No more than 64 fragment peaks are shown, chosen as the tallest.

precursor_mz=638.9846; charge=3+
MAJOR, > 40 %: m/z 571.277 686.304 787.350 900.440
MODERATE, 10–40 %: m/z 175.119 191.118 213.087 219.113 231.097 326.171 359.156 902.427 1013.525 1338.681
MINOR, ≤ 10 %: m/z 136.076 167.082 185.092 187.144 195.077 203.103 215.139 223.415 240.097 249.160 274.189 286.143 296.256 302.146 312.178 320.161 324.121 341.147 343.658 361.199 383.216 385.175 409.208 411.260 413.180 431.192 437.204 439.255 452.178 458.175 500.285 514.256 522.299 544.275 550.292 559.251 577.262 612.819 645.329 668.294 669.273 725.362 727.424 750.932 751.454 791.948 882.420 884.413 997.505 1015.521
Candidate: FATEQPDLILTN(+0.98)GMAHR (prob. 0.99)
Chemical formula: C83H131N23O27S; Calculated monoisotopic mass: 1913.9305 Da; Precursor error: +0.7 ppm; Intensity explained: 89%; Backbone bonds with an ion: 12 of 16; Source protein: Copper-containing nitrite reductase (nirK, A0A060HKX3); Residues: 204-220
What each peak is:
175.119 y1
185.092 internal-PD-CO
187.144 internal-LT-CO
191.118 a2
203.103 internal-TE-CO
213.087 internal-PD
215.139 internal-LT
219.113 b2
231.097 internal-TE
286.143 y5++
302.146 b3-H2O
312.178 y2
320.161 b3
326.171 internal-PDL
341.147 internal-QPD
343.658 y6++
359.156 internal-TEQ
383.216 y3
385.175 y7-H2O++
431.192 b4-H2O
439.255 internal-PDLI
514.256 y4
559.251 b5-H2O
571.277 y5
577.262 b5
669.273 y6-NH3
686.304 y6
725.362 y13-NH3++
787.350 y7
882.420 y8-H2O
884.413 b8-H2O
900.440 y8
902.427 b8
997.505 b9-H2O
1013.525 y9
1015.521 b9
1338.681 y12

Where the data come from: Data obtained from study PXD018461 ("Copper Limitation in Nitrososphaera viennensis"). Sampled organism(s): Nitrososphaera viennensis EN76. Experimental condition: strain: EN76; material: cells; treatment: copper limitation (TETA chelator); time: 13 days; extract: TRIzol protein extract. Digestion of the proteins employed trypsin. MS instrument: Q Exactive Plus. Fragment peaks have been charge-reduced to 1+ wherever their charge could be determined.